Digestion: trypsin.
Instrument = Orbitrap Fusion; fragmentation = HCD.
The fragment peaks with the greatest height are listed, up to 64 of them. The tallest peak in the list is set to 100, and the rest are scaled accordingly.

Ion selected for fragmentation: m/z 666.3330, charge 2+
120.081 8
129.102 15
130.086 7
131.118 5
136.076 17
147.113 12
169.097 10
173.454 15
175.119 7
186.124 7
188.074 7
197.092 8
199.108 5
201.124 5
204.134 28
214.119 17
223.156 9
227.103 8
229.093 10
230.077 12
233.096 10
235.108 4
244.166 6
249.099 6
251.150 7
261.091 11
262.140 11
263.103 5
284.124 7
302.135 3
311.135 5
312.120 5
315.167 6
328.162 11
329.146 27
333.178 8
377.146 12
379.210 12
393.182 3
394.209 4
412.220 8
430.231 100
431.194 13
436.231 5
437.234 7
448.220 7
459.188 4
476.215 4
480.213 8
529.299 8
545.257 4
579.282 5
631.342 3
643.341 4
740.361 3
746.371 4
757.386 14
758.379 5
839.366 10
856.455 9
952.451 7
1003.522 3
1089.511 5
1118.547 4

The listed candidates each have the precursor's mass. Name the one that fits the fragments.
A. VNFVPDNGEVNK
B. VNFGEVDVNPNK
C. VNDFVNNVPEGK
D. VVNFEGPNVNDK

Answer C: VNDFVNNVPEGK. Number of matched b and y ions: 3 for A, 3 for B, 13 for C and 2 for D.

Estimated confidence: 99%
Matched peaks:
| m/z | ion |
|---|---|
| 120.08 | immonium F |
| 129.10 | y1-H2O |
| 130.09 | y1-NH3 |
| 147.11 | y1 |
| 186.12 | a2 |
| 197.09 | b2-NH3 |
| 199.11 | internal PE-CO |
| 204.13 | y2 |
| 214.12 | b2 |
| 227.10 | internal PE |
| 229.09 | internal NN |
| 230.08 | internal ND |
| 235.11 | internal DF-CO |
| 263.10 | internal DF |
| 284.12 | internal PEG |
| 311.14 | b3-H2O |
| 312.12 | b3-NH3 |
| 315.17 | y3-H2O |
| 328.16 | internal VNN |
| 329.15 | b3 |
| 333.18 | y3 |
| 377.15 | internal NDF |
| 412.22 | y4-H2O |
| 430.23 | y4 |
| 448.22 | a4 |
| 459.19 | b4-NH3 |
| 476.22 | b4 |
| 529.30 | y5 |
| 643.34 | y6 |
| 740.36 | y7-NH3 |
| 757.39 | y7 |
| 856.46 | y8 |
| 1003.52 | y9 |
| 1118.55 | y10 |
Probably mixed in: IQHIMEVSMDK (2+), giving y2 262.14, b3 379.21, y3 393.18, y4 480.21, y5 579.28, y7 839.37, y8 952.45, y9 1089.51